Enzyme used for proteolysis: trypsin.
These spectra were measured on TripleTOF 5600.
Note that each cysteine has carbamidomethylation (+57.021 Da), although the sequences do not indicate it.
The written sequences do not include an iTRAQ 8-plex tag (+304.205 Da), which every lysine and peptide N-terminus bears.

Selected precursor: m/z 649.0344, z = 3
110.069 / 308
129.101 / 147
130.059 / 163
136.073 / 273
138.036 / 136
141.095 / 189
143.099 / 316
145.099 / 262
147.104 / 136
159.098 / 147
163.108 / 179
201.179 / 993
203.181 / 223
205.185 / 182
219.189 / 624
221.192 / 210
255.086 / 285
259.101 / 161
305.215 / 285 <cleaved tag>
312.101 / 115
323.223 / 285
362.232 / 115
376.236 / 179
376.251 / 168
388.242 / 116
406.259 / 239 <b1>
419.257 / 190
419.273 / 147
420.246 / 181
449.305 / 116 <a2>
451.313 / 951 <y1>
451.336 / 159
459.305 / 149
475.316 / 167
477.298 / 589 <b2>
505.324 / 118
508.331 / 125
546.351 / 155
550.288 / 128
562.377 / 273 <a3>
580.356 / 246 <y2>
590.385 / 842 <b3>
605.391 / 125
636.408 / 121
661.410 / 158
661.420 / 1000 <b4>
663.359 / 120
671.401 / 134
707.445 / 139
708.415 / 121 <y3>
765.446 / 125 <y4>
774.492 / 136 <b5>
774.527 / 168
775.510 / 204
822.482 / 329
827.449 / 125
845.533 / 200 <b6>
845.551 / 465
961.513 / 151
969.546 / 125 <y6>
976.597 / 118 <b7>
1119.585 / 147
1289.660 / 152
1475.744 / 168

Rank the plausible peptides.
TAIALAMFGGQEK (99%)

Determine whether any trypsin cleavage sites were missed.
None.

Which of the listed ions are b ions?
b1, b2, b3, b4, b5, b6 and b7.